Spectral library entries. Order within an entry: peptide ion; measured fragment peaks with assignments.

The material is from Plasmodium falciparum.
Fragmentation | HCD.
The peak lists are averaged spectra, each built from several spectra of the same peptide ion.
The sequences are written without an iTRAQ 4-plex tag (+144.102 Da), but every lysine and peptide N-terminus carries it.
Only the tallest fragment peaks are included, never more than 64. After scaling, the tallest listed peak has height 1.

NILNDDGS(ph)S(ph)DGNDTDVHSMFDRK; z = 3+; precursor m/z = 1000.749
110.0706 (I=0.33) (H immonium),
136.0749 (I=0.06),
145.1078 (I=0.18) (intact tag),
173.5175 (I=0.05),
200.1402 (I=0.07) (internal LN-CO),
225.0988 (I=0.07) (internal HS),
228.1351 (I=0.06) (internal LN),
229.0937 (I=0.07),
230.0772 (I=0.06) (internal ND),
231.1570 (I=0.06) (a_1),
237.1351 (I=0.07) (internal VH),
259.1533 (I=0.73) (b_1),
291.2156 (I=0.21) (y_1),
344.2428 (I=0.21) (a_2),
372.2376 (I=0.63) (b_2),
374.1821 (I=0.07),
430.2904 (I=0.07) (y_2-NH3),
447.3176 (I=0.51) (y_2),
457.3280 (I=0.12) (a_3),
485.3225 (I=0.38) (b_3),
524.2704 (I=0.07),
532.7767 (I=0.33) (y_7++),
562.3435 (I=0.09) (y_3),
582.3105 (I=0.45) (y_8++),
599.3654 (I=0.22) (b_4),
600.3587 (I=0.05) (b_4 13C),
639.8248 (I=0.07) (y_9++),
690.3488 (I=0.28) (y_10++),
709.4144 (I=0.12) (y_4),
714.3929 (I=0.25) (b_5),
747.8594 (I=0.05) (y_11++),
748.3625 (I=0.06) (y_11++ 13C),
824.3848 (I=0.06) (y_13-H2O++),
824.7795 (I=0.05),
824.8807 (I=0.07) (y_13-NH3++),
829.4201 (I=0.25) (b_6),
833.3953 (I=0.32) (y_13++),
840.4548 (I=0.11) (y_5),
873.3872 (I=0.05),
886.4418 (I=0.07) (b_7),
890.9094 (I=0.05) (y_14++),
891.4103 (I=0.07) (y_14++ 13C),
910.4703 (I=0.05),
923.7566 (I=0.05),
925.4143 (I=0.06) (y_15-H3PO4++),
927.4873 (I=0.35) (y_6),
929.4222 (I=0.21),
929.7624 (I=0.45),
935.0986 (I=0.18),
935.4333 (I=1.00),
941.4418 (I=0.07),
959.9305 (I=0.07),
962.0875 (I=0.06),
962.4210 (I=0.14),
968.0918 (I=0.19) (precursor-H3PO4+++),
968.4254 (I=0.39) (precursor-H3PO4+++ 13C),
979.9279 (I=0.06),
988.4405 (I=0.20),
1037.4412 (I=0.08),
1045.9513 (I=0.09),
1064.5504 (I=0.16) (y_7),
1160.4855 (I=0.10),
1163.6121 (I=0.09) (y_8),
1217.5328 (I=0.08)
Match confidence: firm

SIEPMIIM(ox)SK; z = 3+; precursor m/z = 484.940
110.0714 (I=0.08),
136.0759 (I=0.09),
145.1081 (I=0.14) (intact tag),
145.1133 (I=0.05),
156.0769 (I=0.10),
175.1079 (I=0.07),
175.1189 (I=0.06),
180.1020 (I=0.10),
199.1809 (I=0.06),
228.1817 (I=0.04),
229.1551 (I=0.07),
231.1462 (I=0.04) (y_3-CH4SO++),
232.1412 (I=0.11) (b_1),
251.1505 (I=0.04),
258.1937 (I=0.05),
259.1527 (I=0.05),
263.1456 (I=0.05) (y_3++),
286.1646 (I=0.04),
287.6883 (I=0.07) (y_4-CH4SO++),
291.2156 (I=0.48) (y_1),
301.1998 (I=0.04),
317.2313 (I=0.05) (a_2),
319.6875 (I=0.09) (y_4++),
345.2261 (I=0.17) (b_2),
348.2376 (I=0.04),
360.2368 (I=0.09) (y_2-H2O),
362.2534 (I=0.05),
372.2371 (I=0.08),
376.2442 (I=0.04),
378.2476 (I=0.62) (y_2),
386.2150 (I=0.04),
388.2327 (I=0.04),
388.2688 (I=0.05),
402.2488 (I=0.06),
404.2997 (I=0.06),
420.2584 (I=0.10),
430.2435 (I=0.05),
434.2611 (I=0.05),
438.2846 (I=0.09),
443.2752 (I=0.07),
446.2742 (I=0.07) (a_3),
459.2796 (I=0.04),
460.2525 (I=0.04),
461.2852 (I=0.56) (y_3-CH4SO),
472.2650 (I=0.07),
474.2688 (I=1.00) (b_3),
507.2730 (I=0.05) (y_3-H2O),
525.2835 (I=0.48) (y_3),
543.3268 (I=0.08) (a_4),
551.3687 (I=0.05),
556.3582 (I=0.05),
569.3205 (I=0.04),
571.3217 (I=0.49) (b_4),
574.3694 (I=0.35) (y_4-CH4SO),
631.3475 (I=0.06),
638.3688 (I=0.20) (y_4),
672.3668 (I=0.05),
674.3683 (I=0.17) (a_5),
687.4549 (I=0.06) (y_5-CH4SO),
700.3584 (I=0.05),
702.3625 (I=0.77) (b_5),
751.4514 (I=0.04) (y_5),
787.4518 (I=0.07) (a_6),
815.4472 (I=0.20) (b_6)
Match confidence: firm